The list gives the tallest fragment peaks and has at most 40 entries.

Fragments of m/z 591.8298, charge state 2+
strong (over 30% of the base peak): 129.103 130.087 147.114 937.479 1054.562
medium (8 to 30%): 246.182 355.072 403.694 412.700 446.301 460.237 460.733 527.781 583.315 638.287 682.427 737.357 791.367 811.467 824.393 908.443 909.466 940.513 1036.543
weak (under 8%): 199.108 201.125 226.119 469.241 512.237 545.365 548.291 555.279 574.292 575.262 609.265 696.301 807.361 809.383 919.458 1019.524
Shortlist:
1. KNEEHVSLVK | 0.99
Modified residues: none
Calculated monoisotopic mass: 1181.6404 Da
Precursor error: +3.9 ppm
Share of listed intensity explained: 86%
Backbone bonds with an ion: 9 of 9
Residues the ladder does not order: none
Fragment matches:
129.103 y1-H2O
130.087 y1-NH3
147.114 y1
201.125 internal SL
226.119 b2-NH3
246.182 y2
403.694 b7-H2O 2+
412.700 b7 2+
446.301 y4
460.237 b8-H2O 2+
460.733 b8-NH3 2+
469.241 b8 2+
527.781 y9 2+
545.365 y5
583.315 prec-NH3 2+
638.287 b5
682.427 y6
737.357 b6
807.361 b7-NH3
811.467 y7
824.393 b7
919.458 b8-H2O
937.479 b8
940.513 y8
1019.524 b9-NH3
1036.543 b9
1054.562 y9

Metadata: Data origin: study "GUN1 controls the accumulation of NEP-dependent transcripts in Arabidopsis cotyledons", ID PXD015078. Sample: Arabidopsis thaliana. The sample: strain: Col-0; genotype: wild type; material: seedlings (cotyledons); treatment: none (no lincomycin); time: 6 days after sowing; extract: soluble protein fraction. The proteins had been digested by trypsin. Instrument = Q Exactive.